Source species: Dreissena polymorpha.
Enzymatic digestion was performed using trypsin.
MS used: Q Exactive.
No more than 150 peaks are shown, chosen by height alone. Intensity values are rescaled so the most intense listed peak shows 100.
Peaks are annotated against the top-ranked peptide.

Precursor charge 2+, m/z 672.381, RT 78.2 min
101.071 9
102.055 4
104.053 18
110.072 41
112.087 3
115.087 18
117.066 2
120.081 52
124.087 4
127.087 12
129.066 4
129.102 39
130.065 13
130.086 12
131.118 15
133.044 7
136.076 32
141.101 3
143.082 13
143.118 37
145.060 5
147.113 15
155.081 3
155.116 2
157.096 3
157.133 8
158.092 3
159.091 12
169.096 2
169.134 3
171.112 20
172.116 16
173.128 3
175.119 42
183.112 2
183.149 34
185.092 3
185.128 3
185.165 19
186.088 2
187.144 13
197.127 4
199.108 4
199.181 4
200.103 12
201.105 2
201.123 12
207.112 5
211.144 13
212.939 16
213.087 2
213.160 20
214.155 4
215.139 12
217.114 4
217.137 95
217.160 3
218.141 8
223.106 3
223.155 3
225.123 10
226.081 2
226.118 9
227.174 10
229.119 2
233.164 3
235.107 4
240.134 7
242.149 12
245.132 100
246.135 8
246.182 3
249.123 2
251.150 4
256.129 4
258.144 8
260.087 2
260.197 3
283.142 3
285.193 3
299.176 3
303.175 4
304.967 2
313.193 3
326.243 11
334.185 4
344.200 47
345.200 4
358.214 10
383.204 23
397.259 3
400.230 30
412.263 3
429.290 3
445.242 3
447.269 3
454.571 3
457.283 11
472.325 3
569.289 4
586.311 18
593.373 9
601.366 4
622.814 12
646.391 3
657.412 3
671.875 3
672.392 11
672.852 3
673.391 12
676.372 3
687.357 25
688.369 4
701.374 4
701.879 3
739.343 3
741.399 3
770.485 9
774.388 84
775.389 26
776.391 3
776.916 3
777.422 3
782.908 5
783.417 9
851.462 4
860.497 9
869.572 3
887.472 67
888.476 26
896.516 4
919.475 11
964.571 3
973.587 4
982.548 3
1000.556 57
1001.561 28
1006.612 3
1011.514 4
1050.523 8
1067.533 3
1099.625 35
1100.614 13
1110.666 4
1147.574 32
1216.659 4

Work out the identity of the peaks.
101.07 imm Q; 104.05 imm M; 112.09 imm R-17; 158.09 y1-17; 159.09 imm W; 173.13 int LS-28; 175.12 y1; 183.11 int LS-18; 185.17 int LV-28; 199.18 int LL-28; 201.12 int LS; 213.16 int LV; 217.14 a2; 218.14 a2 13C; 226.12 int PQ; 227.17 int LL; 245.13 b2; 246.14 b2 13C; 303.18 y2; 326.24 int LVL; 344.20 b3; 345.20 b3 13C; 383.20 y3-17; 400.23 y3; 429.29 a4; 457.28 b4; 586.31 y4; 687.36 y5; 774.39 y6; 775.39 y6 13C; 776.39 y6 13C2; 887.47 y7; 888.48 y7 13C; 982.55 y8-18; 1000.56 y8; 1001.56 y8 13C; 1099.63 y9

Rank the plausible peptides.
MLVLLSTWPQR (prob. 0.99)

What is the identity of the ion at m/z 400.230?
For m/z 400.230, the assignment is y3: the last 3 residues (PQR), charge 1+.

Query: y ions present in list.
y1, y2, y3, y4, y5, y6, y7, y8 and y9.

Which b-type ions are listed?
b2, b3 and b4.

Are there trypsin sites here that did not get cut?
None.